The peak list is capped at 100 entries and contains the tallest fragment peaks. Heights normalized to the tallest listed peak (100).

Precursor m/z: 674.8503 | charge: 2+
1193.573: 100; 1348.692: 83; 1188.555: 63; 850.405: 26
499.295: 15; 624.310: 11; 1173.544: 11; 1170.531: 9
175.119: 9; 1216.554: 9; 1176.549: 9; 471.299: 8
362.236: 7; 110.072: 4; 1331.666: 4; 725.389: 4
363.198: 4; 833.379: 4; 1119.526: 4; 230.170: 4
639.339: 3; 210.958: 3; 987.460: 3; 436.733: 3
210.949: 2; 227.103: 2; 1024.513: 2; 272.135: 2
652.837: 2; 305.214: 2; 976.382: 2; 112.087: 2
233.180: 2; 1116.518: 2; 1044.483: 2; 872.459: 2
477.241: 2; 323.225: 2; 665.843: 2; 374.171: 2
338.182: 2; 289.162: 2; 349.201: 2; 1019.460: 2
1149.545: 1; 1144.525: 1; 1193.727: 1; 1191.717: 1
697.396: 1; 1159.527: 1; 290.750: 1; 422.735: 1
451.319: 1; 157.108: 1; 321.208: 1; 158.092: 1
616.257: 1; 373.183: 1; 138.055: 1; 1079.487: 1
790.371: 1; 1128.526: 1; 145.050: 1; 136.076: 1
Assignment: [+304.2071]-GHPEFSTNR [99%]
Mods: a TMTpro tag on the N-terminus
Calculated mass: 1347.6856 Da
Precursor mass error: +0.3 ppm
Backbone bonds with an ion: 6 of 8
Source protein: Ubiquitin carboxyl-terminal hydrolase (USP5, A0A9F2KTG9)
Residues: 421-429
Measured neutral mass: 1347.686 Da
Peak assignments: 110.07 [immonium H]; 112.09 [immonium R-NH3]; 157.11 [y_1-H2O]; 158.09 [y_1-NH3]; 175.12 [y_1]; 272.14 [y_2-NH3]; 289.16 [y_2]; 305.21 [intact tag]; 362.24 [b_1]; 363.20 [b_4²⁺]; 373.18 [y_3-NH3]; 374.17 [int PEF]; 436.73 [b_5²⁺]; 471.30 [a_2]; 477.24 [y_4]; 499.30 [b_2]; 624.31 [y_5]; 665.84 [prec-H2O²⁺]; 697.40 [a_4]; 725.39 [b_4]; 833.38 [y_7-NH3]; 850.41 [y_7]; 872.46 [b_5]; 987.46 [y_8]; 1348.69 [prec]

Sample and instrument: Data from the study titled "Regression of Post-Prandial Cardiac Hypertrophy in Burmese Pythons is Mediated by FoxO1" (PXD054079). Source species: Python bivittatus. Recorded for this sample: material: heart ventricle tissue; mixed: pooled feeding timepoints (TMT multiplex). Protease: trypsin. Instrument for these spectra: Q Exactive HF-X. Charge deconvolution was applied to those fragments whose charge was readable.